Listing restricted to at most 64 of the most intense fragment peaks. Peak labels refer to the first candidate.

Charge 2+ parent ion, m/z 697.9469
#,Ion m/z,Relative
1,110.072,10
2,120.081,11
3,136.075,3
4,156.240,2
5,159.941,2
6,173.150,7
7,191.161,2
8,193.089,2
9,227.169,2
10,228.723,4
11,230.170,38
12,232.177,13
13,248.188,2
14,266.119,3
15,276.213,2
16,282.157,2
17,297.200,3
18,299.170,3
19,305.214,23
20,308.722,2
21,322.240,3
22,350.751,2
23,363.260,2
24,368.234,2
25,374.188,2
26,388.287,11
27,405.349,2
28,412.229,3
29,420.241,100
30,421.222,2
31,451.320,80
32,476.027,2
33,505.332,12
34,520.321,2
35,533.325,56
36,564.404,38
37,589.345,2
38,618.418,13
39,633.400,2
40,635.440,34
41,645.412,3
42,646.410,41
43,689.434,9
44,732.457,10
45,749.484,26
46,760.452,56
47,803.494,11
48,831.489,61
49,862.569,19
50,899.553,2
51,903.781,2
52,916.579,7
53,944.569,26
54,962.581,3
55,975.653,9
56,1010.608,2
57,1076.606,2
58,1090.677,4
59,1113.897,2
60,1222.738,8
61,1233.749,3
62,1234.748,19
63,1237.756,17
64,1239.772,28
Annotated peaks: y1 451.320; y2 564.404; y3 635.440; y4 749.484; y5 862.569; y6 975.653; b1 420.241; b2 533.325; b3 646.410; b4 760.452; b5 831.489; b6 944.569; y4-NH3 732.457; a2 505.332; a3 618.418; a5 803.494; a6 916.579; p-NH3++ 689.434; int LNA 299.170; intact tag 305.214
Possible peptides:
1. [TMTpro]-DLLNALK[TMTpro] (prob. 50%)
2. [TMTpro]-DILNAIK[TMTpro] (prob. 50%)

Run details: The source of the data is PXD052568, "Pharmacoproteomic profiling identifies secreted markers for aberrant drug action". Sample organism: Homo sapiens. The study profiled the effects of 46 drugs and 8 tool compounds with different levels of liver-injury concern on the secretome of HepaRG hepatocyte-like cells, using TMT-based proteomics. Intracellular thermal proteome profiling was used to link dysregulated mechanisms to extracellular markers. Secretome or cell samples prepared by SP3 with trypsin/LysC digestion, TMT or TMTpro labelling, and high-pH reversed-phase fractionation. Nano-LC C18 (50 cm) separation, data-dependent HCD on Q Exactive or Orbitrap Fusion Lumos. Sample details: strain: HepaRG. Digestion was done with trypsin.